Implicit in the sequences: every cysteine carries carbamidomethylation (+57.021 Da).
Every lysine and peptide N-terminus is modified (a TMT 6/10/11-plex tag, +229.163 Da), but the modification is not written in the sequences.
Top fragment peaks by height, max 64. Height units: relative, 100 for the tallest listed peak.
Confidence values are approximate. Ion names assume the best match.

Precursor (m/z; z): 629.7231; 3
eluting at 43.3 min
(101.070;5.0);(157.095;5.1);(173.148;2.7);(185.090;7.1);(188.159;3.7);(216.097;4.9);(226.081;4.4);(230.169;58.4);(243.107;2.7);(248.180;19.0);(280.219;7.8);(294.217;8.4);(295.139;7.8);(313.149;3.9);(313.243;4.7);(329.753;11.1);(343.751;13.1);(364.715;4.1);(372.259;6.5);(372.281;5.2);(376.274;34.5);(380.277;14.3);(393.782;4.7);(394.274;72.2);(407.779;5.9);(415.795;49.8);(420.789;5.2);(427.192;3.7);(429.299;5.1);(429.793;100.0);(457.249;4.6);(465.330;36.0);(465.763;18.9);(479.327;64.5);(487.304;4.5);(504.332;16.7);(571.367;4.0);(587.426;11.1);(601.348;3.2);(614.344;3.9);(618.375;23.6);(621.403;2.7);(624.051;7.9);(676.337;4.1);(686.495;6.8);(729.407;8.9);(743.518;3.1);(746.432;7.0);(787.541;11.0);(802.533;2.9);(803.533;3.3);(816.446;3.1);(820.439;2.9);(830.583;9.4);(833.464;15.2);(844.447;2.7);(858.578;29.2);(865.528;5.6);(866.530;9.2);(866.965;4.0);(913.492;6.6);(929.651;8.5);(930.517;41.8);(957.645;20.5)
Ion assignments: 376.274: y1 +K; 504.332: y2 +Q; 618.375: y3 +N; 746.432: y4 +Q; 833.464: y5 +S; 930.517: y6 +P; 465.763: y6(2+); 587.426: b1 +K; 294.217: b1(2+); 686.495: b2 +V; 343.751: b2(2+); 787.541: b3 +T; 394.274: b3(2+); 858.578: b4 +A; 429.793: b4(2+); 957.645: b5 +V; 479.327: b5(2+); 571.367: b7(2+) +PS; 487.304: y2-NH3; 729.407: y4-NH3; 816.446: y5-NH3; 913.492: y6-NH3; 457.249: y6-NH3(2+); 420.789: b4-H2O(2+); 830.583: a4; 929.651: a5; 624.051: p-NH3(3+); 157.095: internal PS-CO; 185.090: internal PS; 216.097: internal SQ; 243.107: internal QN; 295.139: internal PSQ-H2O; 313.149: internal PSQ; 427.192: internal PSQN; 101.070: imm Q; 230.169: tag ion
Top candidate: KVTAVPSQNQK (0.99)
Modifications: only the fixed ones
Molecular formula: C75[13C]12H150N19[15N]3O23
Bond coverage: 10 of 10
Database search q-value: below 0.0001
From protein: Transmembrane protein 214 (Tmem214, Q8BM55)
Measured neutral mass: 1886.147 Da

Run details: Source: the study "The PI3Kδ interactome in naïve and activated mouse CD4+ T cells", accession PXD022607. The sample derives from Mus musculus. Experimental condition: material: CD4+ T cell blasts; extract: streptavidin affinity purification; mixed: p110δ-AviTag vs control pull-down, unstimulated vs TCR-stimulated. Digestion was done with trypsin. MS/MS on Q Exactive Plus, fragmentation by HCD.